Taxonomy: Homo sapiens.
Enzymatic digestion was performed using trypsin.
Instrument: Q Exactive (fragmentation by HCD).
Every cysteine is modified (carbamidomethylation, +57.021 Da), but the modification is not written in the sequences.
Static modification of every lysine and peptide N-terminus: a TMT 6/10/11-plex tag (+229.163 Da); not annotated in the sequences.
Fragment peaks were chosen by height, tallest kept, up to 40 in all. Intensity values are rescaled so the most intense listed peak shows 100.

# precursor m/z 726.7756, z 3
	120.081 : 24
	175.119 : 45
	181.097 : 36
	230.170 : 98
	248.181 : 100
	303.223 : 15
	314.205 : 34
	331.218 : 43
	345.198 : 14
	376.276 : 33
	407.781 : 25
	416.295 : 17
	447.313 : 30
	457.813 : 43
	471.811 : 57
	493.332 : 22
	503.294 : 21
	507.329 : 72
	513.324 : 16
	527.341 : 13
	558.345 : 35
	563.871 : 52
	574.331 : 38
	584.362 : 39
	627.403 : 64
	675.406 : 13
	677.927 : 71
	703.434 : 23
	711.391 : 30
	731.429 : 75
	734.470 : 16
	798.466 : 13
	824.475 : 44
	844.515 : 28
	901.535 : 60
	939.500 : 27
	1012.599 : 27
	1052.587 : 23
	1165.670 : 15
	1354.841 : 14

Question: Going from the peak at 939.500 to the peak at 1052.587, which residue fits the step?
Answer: A residue mass of 113.084, that of leucine or isoleucine (L/I), matches the observed gap of 113.087.

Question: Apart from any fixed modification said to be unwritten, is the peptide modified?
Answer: None to report.

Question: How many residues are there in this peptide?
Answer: Residue count: 16.

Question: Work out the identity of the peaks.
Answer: 175.119 [y1+] | 503.294 [y5+] | 574.331 [y6+] | 711.391 [y7+] | 824.475 [y8+] | 939.500 [y9+] | 1052.587 [y10+] | 1165.670 [y11+] | 407.781 [b3++] | 471.811 [b4++] | 507.329 [b5++] | 563.871 [b6++] | 1354.841 [b8+] | 677.927 [b8++] | 734.470 [b9++] | 230.170 [whole tag]

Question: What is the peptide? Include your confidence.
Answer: KLNQALLDLHALGSAR, near certain

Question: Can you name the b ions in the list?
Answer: b3, b4, b5, b6, b8 and b9.